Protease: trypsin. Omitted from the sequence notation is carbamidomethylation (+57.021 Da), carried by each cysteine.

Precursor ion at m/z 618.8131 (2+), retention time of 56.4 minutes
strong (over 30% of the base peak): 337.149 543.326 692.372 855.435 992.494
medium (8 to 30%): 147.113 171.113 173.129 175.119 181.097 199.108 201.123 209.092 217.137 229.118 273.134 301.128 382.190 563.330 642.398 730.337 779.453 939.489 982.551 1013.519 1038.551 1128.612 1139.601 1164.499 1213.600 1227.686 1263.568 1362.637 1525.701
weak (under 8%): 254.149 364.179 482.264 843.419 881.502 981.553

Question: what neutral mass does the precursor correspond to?
Take the m/z, subtract 1.00728, multiply what remains by 2, and you get 1235.612 Da.

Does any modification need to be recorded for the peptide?
The answer is no.

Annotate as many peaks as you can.
y1 +R = 175.119 | y4 +FLQ = 563.330 | y5 +E = 692.372 | y6 +Y = 855.435 | y7 +H = 992.494 | b3 +MLH = 382.190 | b4^2+ +Y = 273.134 | b3-H2O = 364.179 | a2 = 217.137 | HY internal = 301.128

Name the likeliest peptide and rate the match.
MLHYEFLQR
Confidence: very high, 99%
Not ruled out: nothing close

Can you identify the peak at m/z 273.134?
m/z 273.134 = b4^2+; the first 4 residues (MLHY), charge 2+.

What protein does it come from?
Complement component C8 beta chain (C8B, P07358), residues 312 to 320.

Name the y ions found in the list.
y1, y4, y5, y6 and y7.